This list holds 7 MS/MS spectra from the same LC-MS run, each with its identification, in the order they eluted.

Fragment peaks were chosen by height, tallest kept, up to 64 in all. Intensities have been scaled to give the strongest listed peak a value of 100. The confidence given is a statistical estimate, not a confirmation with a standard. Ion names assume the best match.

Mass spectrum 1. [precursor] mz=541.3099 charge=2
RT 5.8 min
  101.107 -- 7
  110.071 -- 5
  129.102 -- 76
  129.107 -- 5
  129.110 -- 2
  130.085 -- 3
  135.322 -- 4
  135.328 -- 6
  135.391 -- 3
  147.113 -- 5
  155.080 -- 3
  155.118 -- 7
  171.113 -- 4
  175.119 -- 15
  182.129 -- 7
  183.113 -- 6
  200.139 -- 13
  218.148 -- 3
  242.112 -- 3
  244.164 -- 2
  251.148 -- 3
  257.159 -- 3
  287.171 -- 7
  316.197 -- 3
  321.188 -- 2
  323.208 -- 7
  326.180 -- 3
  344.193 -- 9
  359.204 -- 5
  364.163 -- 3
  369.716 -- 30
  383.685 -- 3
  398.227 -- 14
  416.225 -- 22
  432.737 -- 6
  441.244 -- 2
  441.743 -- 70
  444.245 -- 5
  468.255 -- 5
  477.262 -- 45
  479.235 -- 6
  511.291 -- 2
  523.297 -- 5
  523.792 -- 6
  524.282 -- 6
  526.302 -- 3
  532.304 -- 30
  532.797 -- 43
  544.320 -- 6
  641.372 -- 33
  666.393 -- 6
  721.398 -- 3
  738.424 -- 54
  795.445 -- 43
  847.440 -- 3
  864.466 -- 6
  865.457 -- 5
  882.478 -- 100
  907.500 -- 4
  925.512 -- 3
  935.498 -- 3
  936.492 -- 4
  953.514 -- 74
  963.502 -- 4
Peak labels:
| m/z | ion |
|---|---|
| 175.119 | y1 |
| 359.204 | y3 |
| 416.225 | y4 |
| 544.320 | y5 |
| 641.372 | y6 |
| 321.188 | y6++ |
| 738.424 | y7 |
| 369.716 | y7++ |
| 795.445 | y8 |
| 398.227 | y8++ |
| 882.478 | y9 |
| 441.743 | y9++ |
| 953.514 | y10 |
| 477.262 | y10++ |
| 200.139 | b2 |
| 287.171 | b3 |
| 344.193 | b4 |
| 441.244 | b5 |
| 666.393 | b7 |
| 907.500 | b10 |
| 721.398 | y7-NH3 |
| 864.466 | y9-H2O |
| 865.457 | y9-NH3 |
| 432.737 | y9-H2O++ |
| 935.498 | y10-H2O |
| 936.492 | y10-NH3 |
| 468.255 | y10-H2O++ |
| 182.129 | b2-H2O |
| 183.113 | b2-NH3 |
| 326.180 | b4-H2O |
| 101.107 | a1 |
| 316.197 | a4 |
| 532.304 | p-H2O++ |
| 532.797 | p-NH3++ |
| 155.080 | internal GP |
| 242.112 | internal SGP |
| 323.208 | internal PPK |
Match: KASGPPKGPSR
P(correct): 0.99
Mods: none; Theoretical neutral mass: 1080.6040 Da; Bonds covered: 9 of 10; Observed mass: 1080.605 Da; Stretches of unproven order: P9-S10

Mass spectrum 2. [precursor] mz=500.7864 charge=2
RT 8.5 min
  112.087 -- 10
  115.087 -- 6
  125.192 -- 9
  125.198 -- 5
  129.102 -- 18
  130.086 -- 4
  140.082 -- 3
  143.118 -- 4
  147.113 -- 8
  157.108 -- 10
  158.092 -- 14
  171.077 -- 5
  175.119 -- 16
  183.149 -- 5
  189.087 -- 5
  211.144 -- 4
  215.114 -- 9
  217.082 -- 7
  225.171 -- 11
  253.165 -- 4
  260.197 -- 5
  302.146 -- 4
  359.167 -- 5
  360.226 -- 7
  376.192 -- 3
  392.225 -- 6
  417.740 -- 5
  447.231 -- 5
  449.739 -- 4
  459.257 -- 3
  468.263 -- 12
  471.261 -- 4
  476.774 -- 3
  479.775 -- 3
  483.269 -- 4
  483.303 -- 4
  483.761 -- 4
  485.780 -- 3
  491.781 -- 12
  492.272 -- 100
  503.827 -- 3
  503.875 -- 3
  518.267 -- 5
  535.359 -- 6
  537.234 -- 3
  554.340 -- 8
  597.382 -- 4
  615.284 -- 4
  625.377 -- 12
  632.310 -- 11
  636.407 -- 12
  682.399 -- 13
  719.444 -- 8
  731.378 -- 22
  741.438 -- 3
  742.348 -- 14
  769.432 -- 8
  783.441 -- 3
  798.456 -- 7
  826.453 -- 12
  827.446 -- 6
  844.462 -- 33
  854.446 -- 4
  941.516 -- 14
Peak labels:
| m/z | ion |
|---|---|
| 175.119 | y1 |
| 376.192 | y4 |
| 447.231 | y5 |
| 518.267 | y6 |
| 632.310 | y7 |
| 731.378 | y8 |
| 844.462 | y9 |
| 483.303 | b4 |
| 554.340 | b5 |
| 625.377 | b6 |
| 682.399 | b7 |
| 769.432 | b8 |
| 826.453 | b9 |
| 157.108 | y1-H2O |
| 158.092 | y1-NH3 |
| 215.114 | y2-NH3 |
| 302.146 | y3-NH3 |
| 359.167 | y4-NH3 |
| 615.284 | y7-NH3 |
| 253.165 | b2-NH3 |
| 597.382 | a6 |
| 741.438 | a8 |
| 798.456 | a9 |
| 491.781 | p-H2O++ |
| 492.272 | p-NH3++ |
| 112.087 | R-NH3 immonium |
Match: RLVNAAGSGR
P(correct): 0.99
Mods: none; Theoretical neutral mass: 999.5574 Da; Bonds covered: 9 of 9; Observed mass: 999.558 Da; Stretches of unproven order: none

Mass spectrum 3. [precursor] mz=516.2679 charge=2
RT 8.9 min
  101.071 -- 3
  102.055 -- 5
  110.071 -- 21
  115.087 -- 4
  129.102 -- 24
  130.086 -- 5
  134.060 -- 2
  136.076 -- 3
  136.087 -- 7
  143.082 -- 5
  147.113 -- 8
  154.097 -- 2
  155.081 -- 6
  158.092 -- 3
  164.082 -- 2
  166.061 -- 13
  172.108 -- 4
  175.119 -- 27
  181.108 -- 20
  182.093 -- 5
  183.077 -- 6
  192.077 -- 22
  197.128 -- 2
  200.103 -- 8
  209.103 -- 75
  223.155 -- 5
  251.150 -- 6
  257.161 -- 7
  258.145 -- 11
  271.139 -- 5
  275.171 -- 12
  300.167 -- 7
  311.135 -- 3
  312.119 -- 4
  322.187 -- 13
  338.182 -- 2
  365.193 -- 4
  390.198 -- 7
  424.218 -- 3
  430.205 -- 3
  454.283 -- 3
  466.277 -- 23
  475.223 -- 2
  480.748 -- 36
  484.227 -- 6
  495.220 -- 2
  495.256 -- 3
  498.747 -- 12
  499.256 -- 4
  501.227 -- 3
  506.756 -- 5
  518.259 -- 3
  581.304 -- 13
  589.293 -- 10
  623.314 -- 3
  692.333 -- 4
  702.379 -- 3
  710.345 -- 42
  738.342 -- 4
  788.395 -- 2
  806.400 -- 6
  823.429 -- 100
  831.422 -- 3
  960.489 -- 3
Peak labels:
| m/z | ion |
|---|---|
| 175.119 | y1 |
| 338.182 | y2 |
| 466.277 | y3 |
| 581.304 | y4 |
| 710.345 | y5 |
| 823.429 | y6 |
| 960.489 | y7 |
| 480.748 | y7++ |
| 209.103 | b2 |
| 322.187 | b3 |
| 158.092 | y1-NH3 |
| 692.333 | y5-H2O |
| 806.400 | y6-NH3 |
| 181.108 | a2 |
| 223.155 | internal HL-CO |
| 251.150 | internal HL |
| 495.220 | internal HLED |
| 102.055 | E immonium |
| 110.071 | H immonium |
| 136.076 | Y immonium |
Match: AHLEDKYR
P(correct): 0.99
Mods: none; Theoretical neutral mass: 1030.5196 Da; Bonds covered: 7 of 7; Observed mass: 1030.521 Da; Stretches of unproven order: none

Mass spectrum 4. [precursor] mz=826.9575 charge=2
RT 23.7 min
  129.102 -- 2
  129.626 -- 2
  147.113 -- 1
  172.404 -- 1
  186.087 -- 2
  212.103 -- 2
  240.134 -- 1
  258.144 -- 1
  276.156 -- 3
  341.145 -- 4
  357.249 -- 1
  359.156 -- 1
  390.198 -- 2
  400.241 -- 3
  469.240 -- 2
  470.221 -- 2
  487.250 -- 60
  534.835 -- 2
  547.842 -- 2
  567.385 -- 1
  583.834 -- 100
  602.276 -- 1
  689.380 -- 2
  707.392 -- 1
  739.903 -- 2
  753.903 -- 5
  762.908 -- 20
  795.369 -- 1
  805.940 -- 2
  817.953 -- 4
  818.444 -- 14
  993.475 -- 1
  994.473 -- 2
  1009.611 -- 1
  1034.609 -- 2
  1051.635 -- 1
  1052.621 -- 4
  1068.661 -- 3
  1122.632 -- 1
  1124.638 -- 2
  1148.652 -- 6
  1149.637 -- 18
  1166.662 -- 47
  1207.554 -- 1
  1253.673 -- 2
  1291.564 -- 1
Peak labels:
| m/z | ion |
|---|---|
| 147.113 | y1 |
| 276.156 | y2 |
| 390.198 | y3 |
| 487.250 | y4 |
| 602.276 | y5 |
| 1253.673 | y11 |
| 400.241 | b3 |
| 1051.635 | b9 |
| 1166.662 | b10 |
| 583.834 | b10++ |
| 689.380 | b12++ |
| 753.903 | b13++ |
| 129.102 | y1-H2O |
| 258.144 | y2-H2O |
| 469.240 | y4-H2O |
| 470.221 | y4-NH3 |
| 707.392 | b6-NH3 |
| 1034.609 | b9-NH3 |
| 1148.652 | b10-H2O |
| 1149.637 | b10-NH3 |
| 817.953 | p-H2O++ |
| 818.444 | p-NH3++ |
| 212.103 | internal PN |
| 341.145 | internal PNE |
Match: SRRPQVTLLDPNEK
P(correct): 0.90
Mods: none; Theoretical neutral mass: 1651.9006 Da; Bonds covered: 6 of 13; Observed mass: 1651.900 Da; Stretches of unproven order: S1-R3, P4-L9

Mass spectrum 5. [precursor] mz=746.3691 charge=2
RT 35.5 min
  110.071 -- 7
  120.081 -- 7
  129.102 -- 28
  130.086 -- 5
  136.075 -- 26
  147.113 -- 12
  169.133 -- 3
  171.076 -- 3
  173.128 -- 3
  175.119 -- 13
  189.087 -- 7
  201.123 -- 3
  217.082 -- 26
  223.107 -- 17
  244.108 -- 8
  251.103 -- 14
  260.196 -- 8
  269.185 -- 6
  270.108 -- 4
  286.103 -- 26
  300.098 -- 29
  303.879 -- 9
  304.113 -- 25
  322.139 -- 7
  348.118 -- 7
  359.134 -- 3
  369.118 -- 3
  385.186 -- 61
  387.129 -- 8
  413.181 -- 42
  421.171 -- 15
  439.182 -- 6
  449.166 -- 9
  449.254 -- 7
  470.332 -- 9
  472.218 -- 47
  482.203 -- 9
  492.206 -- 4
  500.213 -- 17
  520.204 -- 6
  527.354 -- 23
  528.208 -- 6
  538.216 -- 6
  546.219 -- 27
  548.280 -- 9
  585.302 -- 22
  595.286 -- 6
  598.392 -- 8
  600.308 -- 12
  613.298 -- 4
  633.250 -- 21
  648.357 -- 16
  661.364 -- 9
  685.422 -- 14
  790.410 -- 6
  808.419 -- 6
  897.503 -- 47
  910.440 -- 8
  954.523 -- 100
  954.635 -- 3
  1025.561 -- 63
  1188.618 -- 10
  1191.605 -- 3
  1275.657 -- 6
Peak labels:
| m/z | ion |
|---|---|
| 147.113 | y1 |
| 260.196 | y2 |
| 470.332 | y4 |
| 527.354 | y5 |
| 598.392 | y6 |
| 685.422 | y7 |
| 897.503 | y9 |
| 449.254 | y9++ |
| 954.523 | y10 |
| 1025.561 | y11 |
| 1188.618 | y12 |
| 1275.657 | y13 |
| 217.082 | b2 |
| 304.113 | b3 |
| 538.216 | b5 |
| 129.102 | y1-H2O |
| 130.086 | y1-NH3 |
| 286.103 | b3-H2O |
| 449.166 | b4-H2O |
| 520.204 | b5-H2O |
| 189.087 | a2 |
| 223.107 | internal SY-CO |
| 251.103 | internal SY |
| 270.108 | internal GPD |
| 322.139 | internal SYA |
| 136.075 | Y immonium |
Match: TDSYAGPDSAGPLLK
P(correct): 0.99
Mods: none; Theoretical neutral mass: 1490.7253 Da; Bonds covered: 11 of 14; Observed mass: 1490.724 Da; Stretches of unproven order: T1-D2, P7-D8, P12-L13

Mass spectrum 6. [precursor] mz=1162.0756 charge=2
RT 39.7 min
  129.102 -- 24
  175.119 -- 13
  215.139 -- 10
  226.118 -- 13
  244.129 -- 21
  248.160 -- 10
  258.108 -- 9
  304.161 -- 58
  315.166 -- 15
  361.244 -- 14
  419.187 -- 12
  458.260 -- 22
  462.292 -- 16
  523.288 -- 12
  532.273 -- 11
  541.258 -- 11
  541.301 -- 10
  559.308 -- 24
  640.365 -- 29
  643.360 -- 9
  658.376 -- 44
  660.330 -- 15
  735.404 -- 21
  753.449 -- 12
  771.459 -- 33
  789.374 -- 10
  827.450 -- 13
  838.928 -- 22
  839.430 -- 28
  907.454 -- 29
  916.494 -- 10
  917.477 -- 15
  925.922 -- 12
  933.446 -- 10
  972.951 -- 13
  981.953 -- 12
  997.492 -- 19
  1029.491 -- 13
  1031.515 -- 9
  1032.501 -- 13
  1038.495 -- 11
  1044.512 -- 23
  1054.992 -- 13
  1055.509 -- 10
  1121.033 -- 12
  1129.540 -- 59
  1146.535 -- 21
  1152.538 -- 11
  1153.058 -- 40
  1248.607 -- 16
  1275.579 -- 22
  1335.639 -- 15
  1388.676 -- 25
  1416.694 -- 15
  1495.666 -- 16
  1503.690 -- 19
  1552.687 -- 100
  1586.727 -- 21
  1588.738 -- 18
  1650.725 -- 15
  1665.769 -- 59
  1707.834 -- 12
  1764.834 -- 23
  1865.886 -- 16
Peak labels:
| m/z | ion |
|---|---|
| 248.160 | y2 |
| 361.244 | y3 |
| 462.292 | y4 |
| 735.404 | y6 |
| 907.454 | y8 |
| 1044.512 | y9 |
| 1248.607 | y11 |
| 1335.639 | y12 |
| 1495.666 | y13 |
| 1552.687 | y14 |
| 1665.769 | y15 |
| 1764.834 | y16 |
| 1865.886 | y17 |
| 933.446 | y17++ |
| 997.492 | y18++ |
| 215.139 | b2 |
| 458.260 | b4 |
| 559.308 | b5 |
| 658.376 | b6 |
| 771.459 | b7 |
| 1416.694 | b13 |
| 1588.738 | b15 |
| 981.953 | b18++ |
| 1038.495 | b19++ |
| 129.102 | y1-H2O |
| 541.301 | b5-H2O |
| 640.365 | b6-H2O |
| 753.449 | b7-H2O |
| 972.951 | b18-H2O++ |
| 1029.491 | b19-H2O++ |
| 1153.058 | p-H2O++ |
| 244.129 | internal DK |
Match: LTDKTVIGC(+57.02)SGFHGDC(+57.02)LTLTK
P(correct): 0.99
Mods: carbamidomethylation on C9 and carbamidomethylation on C16; Theoretical neutral mass: 2322.1348 Da; Bonds covered: 15 of 20; Observed mass: 2322.137 Da; Stretches of unproven order: L1-T2, G11-F12, G14-D15, C16-L17, T20-K21

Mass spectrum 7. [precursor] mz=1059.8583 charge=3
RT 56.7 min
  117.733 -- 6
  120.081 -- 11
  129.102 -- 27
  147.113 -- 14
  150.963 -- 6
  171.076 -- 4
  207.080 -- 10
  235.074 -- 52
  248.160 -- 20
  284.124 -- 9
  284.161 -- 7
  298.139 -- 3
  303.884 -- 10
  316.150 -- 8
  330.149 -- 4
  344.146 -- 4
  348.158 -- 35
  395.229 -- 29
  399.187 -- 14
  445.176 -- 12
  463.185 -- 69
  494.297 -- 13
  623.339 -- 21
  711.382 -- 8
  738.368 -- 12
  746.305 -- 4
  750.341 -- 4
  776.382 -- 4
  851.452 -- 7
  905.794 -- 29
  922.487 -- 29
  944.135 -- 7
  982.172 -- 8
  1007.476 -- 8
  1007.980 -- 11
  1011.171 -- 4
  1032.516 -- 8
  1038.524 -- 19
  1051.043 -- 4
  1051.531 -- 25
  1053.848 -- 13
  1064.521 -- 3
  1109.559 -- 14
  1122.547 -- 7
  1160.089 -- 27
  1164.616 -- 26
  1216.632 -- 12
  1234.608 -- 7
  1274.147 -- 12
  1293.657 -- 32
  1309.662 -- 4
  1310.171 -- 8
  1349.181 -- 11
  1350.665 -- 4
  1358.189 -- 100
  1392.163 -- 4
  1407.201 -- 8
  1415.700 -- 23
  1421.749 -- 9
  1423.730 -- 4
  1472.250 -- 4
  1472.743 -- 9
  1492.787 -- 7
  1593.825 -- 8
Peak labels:
| m/z | ion |
|---|---|
| 147.113 | y1 |
| 248.160 | y2 |
| 395.229 | y3 |
| 494.297 | y4 |
| 623.339 | y5 |
| 738.368 | y6 |
| 851.452 | y7 |
| 922.487 | y8 |
| 1051.531 | y9 |
| 1164.616 | y10 |
| 1293.657 | y11 |
| 1421.749 | y12 |
| 711.382 | y12++ |
| 1492.787 | y13 |
| 1593.825 | y14 |
| 1109.559 | y20++ |
| 1160.089 | y21++ |
| 1216.632 | y22++ |
| 1274.147 | y23++ |
| 1309.662 | y24++ |
| 1358.189 | y25++ |
| 1415.700 | y26++ |
| 944.135 | y26+++ |
| 1472.250 | y27++ |
| 235.074 | b2 |
| 348.158 | b3 |
| 463.185 | b4 |
| 746.305 | b7 |
| 1007.476 | b19++ |
| 1392.163 | b26++ |
| 129.102 | y1-H2O |
| 1032.516 | y19-NH3++ |
| 1349.181 | y25-H2O++ |
| 1407.201 | y26-NH3++ |
| 171.076 | b2-CH4SO |
| 284.161 | b3-CH4SO |
| 330.149 | b3-H2O |
| 399.187 | b4-CH4SO |
| 445.176 | b4-H2O |
| 207.080 | a2 |
| 1038.524 | p-CH4SO+++ |
| 1053.848 | p-H2O+++ |
| 284.124 | internal DPA |
| 298.139 | internal SLD-H2O |
| 316.150 | internal SLD |
| 344.146 | internal DEV |
| 120.081 | F immonium |
| 1007.980 | b19++ 13C |
| 1310.171 | y24++ 13C |
| 1472.743 | y27++ 13C |
Match: M(+15.99)SLDPADLTHDTTGLTAKELEALDEVFTK
P(correct): 0.99
Mods: oxidation on M1; Theoretical neutral mass: 3176.5435 Da; Bonds covered: 22 of 28; Observed mass: 3176.553 Da; Stretches of unproven order: M1-S2, H10-L15

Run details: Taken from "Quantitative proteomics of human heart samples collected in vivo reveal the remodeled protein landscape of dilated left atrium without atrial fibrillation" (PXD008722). The sample comes from Homo sapiens. Experimental condition: material: right atrium biopsy; clinical group: mitral valve regurgitation; fraction: 1. The proteins had been digested by trypsin. Data were collected with HCD fragmentation on Q Exactive.